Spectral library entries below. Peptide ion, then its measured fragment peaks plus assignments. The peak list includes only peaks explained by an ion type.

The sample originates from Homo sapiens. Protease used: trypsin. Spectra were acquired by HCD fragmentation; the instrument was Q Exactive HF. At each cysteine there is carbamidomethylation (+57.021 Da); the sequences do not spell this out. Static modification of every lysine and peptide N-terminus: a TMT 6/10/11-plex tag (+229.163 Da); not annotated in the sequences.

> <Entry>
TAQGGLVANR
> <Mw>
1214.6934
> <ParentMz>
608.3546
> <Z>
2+
# Product m/z|Relative intensity|annotation
112.087|0.152|immonium R-NH3
158.092|0.222|y1-NH3
175.119|0.860|y1
228.134|0.070|internal-GGL
230.170|1.000|intact tag
257.124|0.139|internal-AQG
272.135|0.308|y2-NH3
289.162|0.134|y2
303.223|0.248|a1
314.146|0.114|internal-AQGG
331.218|0.293|b1
572.352|0.093|y5
616.362|0.184|a5
644.357|0.844|b5
868.460|0.073|y9-NH3
869.466|0.075|y9-NH3 13C
885.491|0.140|y9
927.547|0.070|b8
928.549|0.079|b8 13C
Conf.: 0.99

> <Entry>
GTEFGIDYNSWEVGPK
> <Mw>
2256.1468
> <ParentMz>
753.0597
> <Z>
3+
# Product m/z|Relative intensity|annotation
120.081|0.490|immonium F
136.076|0.918|immonium Y
159.092|0.855|immonium W
201.124|0.128|internal-ID-CO
202.082|0.105|internal-NS
229.118|0.078|internal-ID
230.170|0.722|intact tag
237.168|0.070|y2(2+)
246.124|0.080|internal-SW-CO
251.103|0.173|internal-DY-CO
274.119|0.109|internal-SW
279.098|0.089|internal-DY
376.276|0.698|y1
388.239|0.070|b2
473.328|0.816|y2
489.287|0.111|a3
517.282|0.359|b3
530.350|0.937|y3
629.418|0.400|y4
636.356|0.110|a4
664.350|0.260|b4
721.372|0.682|b5
740.452|0.072|y5-H2O
758.461|0.142|y5
806.463|0.184|a6
834.456|0.266|b6
949.483|1.000|b7
1112.545|0.114|b8
1226.589|0.128|b9
1295.612|0.121|b10-H2O
1313.621|0.072|b10
Conf.: 0.99

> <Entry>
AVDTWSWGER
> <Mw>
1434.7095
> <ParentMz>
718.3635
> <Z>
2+
# Product m/z|Relative intensity|annotation
112.087|0.098|immonium R-NH3
158.092|0.243|y1-NH3
159.076|0.070|internal-GE-CO
159.092|0.902|immonium W
175.119|0.657|y1
187.071|0.071|internal-GE
230.170|1.000|intact tag
246.124|0.066|internal-WS-CO
273.212|0.316|a1
274.119|0.090|internal-WS
287.135|0.058|y2-NH3
288.134|0.065|internal-TW
301.207|0.557|b1
344.156|0.177|y3-NH3
361.183|0.085|y3
372.281|0.155|a2
373.151|0.063|internal-WGE
400.276|0.205|b2
515.303|0.908|b3
530.236|0.171|y4-NH3
547.262|0.110|y4
588.355|0.064|a4
598.339|0.078|b4-H2O
616.350|0.397|b4
617.267|0.084|y5-NH3
634.294|0.104|y5
774.435|0.138|a5
802.430|0.162|b5
820.374|0.133|y6
861.467|0.068|a6
871.451|0.210|b6-H2O
889.462|0.204|b6
903.411|0.106|y7-H2O
921.421|0.792|y7
1036.448|0.106|y8
1132.562|0.049|b8
1135.516|0.134|y9
Conf.: 0.99

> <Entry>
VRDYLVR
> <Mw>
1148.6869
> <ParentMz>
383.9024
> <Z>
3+
# Product m/z|Relative intensity|annotation
112.087|0.207|immonium R-NH3
136.076|0.720|immonium Y
157.108|0.053|y1-H2O
158.092|0.256|y1-NH3
175.119|1.000|y1
230.170|0.771|intact tag
243.174|0.161|b2(2+)
249.160|0.096|internal-YL-CO
251.103|0.105|internal-DY-CO
257.160|0.162|y2-NH3
274.187|0.396|y2
277.154|0.064|internal-YL
279.098|0.072|internal-DY
300.687|0.742|b3(2+)
301.244|0.153|a1
329.238|0.219|b1
370.245|0.055|y3-NH3
382.219|0.194|b4(2+)
387.271|0.340|y3
438.761|0.104|b5(2+)
468.314|0.115|b2-NH3
550.335|0.310|y4
583.340|0.563|b3-NH3
665.361|0.196|y5
746.402|0.091|b4-NH3
804.436|0.115|y6-NH3
Conf.: 0.99

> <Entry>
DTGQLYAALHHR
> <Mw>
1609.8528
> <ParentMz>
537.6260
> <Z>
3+
# Product m/z|Relative intensity|annotation
110.072|0.479|immonium H
136.076|0.911|immonium Y
158.092|0.058|y1-NH3
175.119|0.362|y1
185.127|0.036|internal-AL
207.113|0.046|internal-YA-CO
225.122|0.072|y3(2+)
230.170|0.320|intact tag
235.108|0.046|internal-YA
251.150|0.032|internal-LH
275.125|0.104|internal-HH
295.151|0.114|y2-NH3
306.145|0.039|internal-YAA
312.178|0.201|y2
322.187|0.054|internal-ALH
345.197|0.112|b1
393.224|0.052|internal-AALH
418.249|0.032|a2
428.234|0.030|b2-H2O
432.210|0.066|y3-NH3
446.245|0.149|b2
449.237|0.170|y3
503.266|0.340|b3
562.321|0.109|y4
603.330|0.365|a4
616.331|0.036|y5-NH3
631.325|1.000|b4
633.358|0.199|y5
687.368|0.033|y6-NH3
704.395|0.277|y6
716.415|0.143|a5
727.380|0.031|b5-NH3
744.409|0.324|b5
867.458|0.145|y7
907.472|0.056|b6
978.510|0.042|b7
Conf.: 0.99

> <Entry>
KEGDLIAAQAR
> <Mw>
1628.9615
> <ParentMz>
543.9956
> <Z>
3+
# Product m/z|Relative intensity|annotation
112.087|0.049|immonium R-NH3
115.087|0.071|internal-AA-CO
143.082|0.027|internal-AA
158.092|0.152|y1-NH3
175.119|0.334|y1
200.103|0.059|internal-AQ
229.130|0.089|y2-NH3
230.170|0.264|intact tag
246.156|0.042|y2
271.140|0.043|internal-AAQ
294.218|0.056|b1(2+)
342.177|0.028|internal-AAQA
358.739|0.070|b2(2+)
374.214|0.038|y3
387.250|0.026|b3(2+)
444.763|1.000|b4(2+)
445.252|0.029|y4
499.262|0.033|y5-NH3
501.305|0.369|b5(2+)
516.289|0.169|y5
557.847|0.314|b6(2+)
593.366|0.288|b7(2+)
628.884|0.103|b8(2+)
629.374|0.110|y6
742.457|0.359|y7
857.482|0.033|y8
888.519|0.090|b4
914.505|0.129|y9
1001.603|0.057|b5
1043.549|0.097|y10
Conf.: 0.99